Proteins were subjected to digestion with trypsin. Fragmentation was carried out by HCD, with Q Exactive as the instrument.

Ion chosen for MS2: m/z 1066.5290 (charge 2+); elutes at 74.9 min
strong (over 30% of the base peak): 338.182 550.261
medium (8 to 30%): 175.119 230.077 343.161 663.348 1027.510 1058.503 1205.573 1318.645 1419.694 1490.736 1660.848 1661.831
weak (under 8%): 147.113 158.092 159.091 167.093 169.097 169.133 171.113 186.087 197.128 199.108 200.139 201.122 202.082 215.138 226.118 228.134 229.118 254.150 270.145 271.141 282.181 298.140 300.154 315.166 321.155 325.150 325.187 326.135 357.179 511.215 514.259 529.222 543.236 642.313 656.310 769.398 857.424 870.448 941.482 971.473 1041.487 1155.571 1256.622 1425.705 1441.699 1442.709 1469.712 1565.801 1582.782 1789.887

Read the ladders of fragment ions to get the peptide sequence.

The 2+ precursor ion, m/z 1066.5290, has neutral mass 2131.043 Da.

Start at 19.018 (water plus a proton) and follow the y series from the C-terminus:
y1 175.119: +156.101 = R
y2 338.182: +163.063 = Y
y4 550.261: +212.079 = tentatively D + P, order unknown
y5 663.348: +113.087 = L/I
y6 857.424: +194.076 = H(+57.02)
y7 971.473: +114.049 = N
y8 1058.503: +87.030 = S
y9 1205.573: +147.070 = F
y10 1318.645: +113.072 = L/I
y11 1419.694: +101.049 = T
y12 1490.736: +71.042 = A
y14 1660.848: +170.112 = tentatively A + V, or G + L/I, order unknown
y15 1789.887: +129.039 = E
Remaining mass between the last y ion and MH+: 342.16 = tentatively R + W, order unknown

b-ion series, N-terminus onward, starting at 1.007 (a proton):
b2 230.077: +229.070 = tentatively D + N, order unknown
b3 343.161: +113.084 = L/I
b ion 529.222: +186.061 = tentatively W, or A + D, or E + G, order unknown
b ion 642.313: +113.091 = L/I
b ion 1469.712: +827.399 = residues not identified by this step
b ion 1582.782: +113.070 = L/I

Joining the ladders at b 529.222 and y 1660.848: 57.01 = G

Together the steps give [gap 229.070]LEGLATLFSNH[Carbamidomethyl]L[gap 212.079]YR, with each open stretch written as its mass. L is written for L/I.

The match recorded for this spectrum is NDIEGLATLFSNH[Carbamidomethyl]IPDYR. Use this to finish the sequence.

229.070 = ND (calculated 229.070)
212.079 = PD (calculated 212.080)
Its calculated mass is 2131.033 Da, and the precursor gives 2131.043.

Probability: 0.90
Matched peaks:
| m/z | ion |
|---|---|
| 338.182 | y2 |
| 550.261 | y4 |
| 230.077 | b2 |
| 343.161 | b3 |
| 175.119 | y1 |
| 1490.736 | y12 |
| 1205.573 | y9 |
| 1419.694 | y11 |
| 1058.503 | y8 |
| 1660.848 | y14 |
| 663.348 | y5 |
| 1318.645 | y10 |
| 1661.831 | b15-18 |
| 300.154 | internal-IEG |
| 201.122 | internal-DI-28 |
| 1789.887 | y15 |
| 171.113 | internal-GL |
| 857.424 | y6 |
| 1469.712 | b13 |
| 529.222 | b5 |
| 202.082 | a2 |
| 321.155 | y2-17 |
| 1582.782 | b14 |
| 1442.709 | a13 13C |
| 971.473 | y7 |
| 642.313 | b6 |
| 229.118 | internal-DI |
| 215.138 | internal-TL |
| 315.166 | a3 |
| 511.215 | b5-18 |
| 326.135 | b3-17 |
| 197.128 | internal-TL-18 |
| 1041.487 | y8-17 |
| 325.150 | b3-18 |
| 1441.699 | a13 |
| 158.092 | y1-17 |